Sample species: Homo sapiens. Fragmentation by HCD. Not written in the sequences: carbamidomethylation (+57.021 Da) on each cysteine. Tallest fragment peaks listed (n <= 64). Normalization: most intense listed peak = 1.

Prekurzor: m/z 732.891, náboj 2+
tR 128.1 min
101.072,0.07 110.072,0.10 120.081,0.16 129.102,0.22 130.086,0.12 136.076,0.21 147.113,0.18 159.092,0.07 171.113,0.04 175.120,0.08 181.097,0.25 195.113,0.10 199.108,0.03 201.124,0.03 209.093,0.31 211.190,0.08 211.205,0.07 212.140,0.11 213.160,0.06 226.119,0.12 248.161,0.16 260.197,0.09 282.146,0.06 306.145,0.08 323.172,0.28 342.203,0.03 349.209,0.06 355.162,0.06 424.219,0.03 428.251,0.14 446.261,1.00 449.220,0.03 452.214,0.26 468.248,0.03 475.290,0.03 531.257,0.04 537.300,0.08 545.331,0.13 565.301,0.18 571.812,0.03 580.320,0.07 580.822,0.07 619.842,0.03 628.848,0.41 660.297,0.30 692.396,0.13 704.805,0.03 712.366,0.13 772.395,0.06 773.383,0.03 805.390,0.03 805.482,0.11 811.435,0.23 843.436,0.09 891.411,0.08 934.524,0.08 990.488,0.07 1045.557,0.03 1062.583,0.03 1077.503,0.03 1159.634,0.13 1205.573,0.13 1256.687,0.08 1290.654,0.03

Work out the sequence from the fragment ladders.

The 2+ precursor ion, m/z 732.891, has neutral mass 1463.767 Da.

y ladder (C-terminus first), start = water + proton (19.018):
y1 147.113: +128.095 = K
y2 248.161: +101.048 = T
y3 349.209: +101.048 = T
y4 446.261: +97.052 = P
y5 545.331: +99.070 = V
y6 692.396: +147.065 = F
y7 805.482: +113.086 = L/I
y8 934.524: +129.042 = E
y9 1062.583: +128.059 = Q
y10 1159.634: +97.051 = P
y11 1256.687: +97.053 = P
Gap between the last y ion and the whole peptide (MH+): 208.09 = possibly A + H

The b series is read from the N-terminus and starts from a proton (1.007):
b2 209.093: +208.086 = possibly A + H
b3 306.145: +97.052 = P
b5 531.257: +225.112 = possibly P + Q
b6 660.297: +129.040 = E
b7 773.383: +113.086 = L/I

That gives <gap 208.086>PPQELFVPTTK; these steps do not settle the rest. Any L could be I.

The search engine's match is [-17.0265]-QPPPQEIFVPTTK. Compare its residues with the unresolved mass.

Gap 208.086 -> [-17.0265]-QP (208.085)
Its calculated mass is 1463.766 Da, and the precursor gives 1463.767.

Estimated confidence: 99%
Fragment assignments: 446.261 = y4, 628.848 = y11(2+), 209.093 = b2, 660.297 = b6, 323.172 = PPQ internal, 452.214 = PPQE internal, 181.097 = a2, 129.102 = y1-18, 565.301 = PPQEI internal, 147.113 = y1, 120.081 = immonium F, 248.161 = y2, 428.251 = y4-18, 545.331 = y5, 692.396 = y6, 1159.634 = y10, 712.366 = PPQEIF internal, 226.119 = PQ internal, 130.086 = y1-17, 805.482 = y7, 195.113 = PP internal, 934.524 = y8, 306.145 = b3, 1256.687 = y11, 101.072 = immonium Q, 580.822 = y10(2+) isotope, 580.320 = y10(2+), 355.162 = PQE internal, 349.209 = y3, 171.113 = PT-28 internal, 531.257 = b5, 773.383 = b7, 619.842 = y11-18(2+), 199.108 = PT internal, 1045.557 = y9-17, 1062.583 = y9, 468.248 = PQEI internal, 571.812 = y10-17(2+)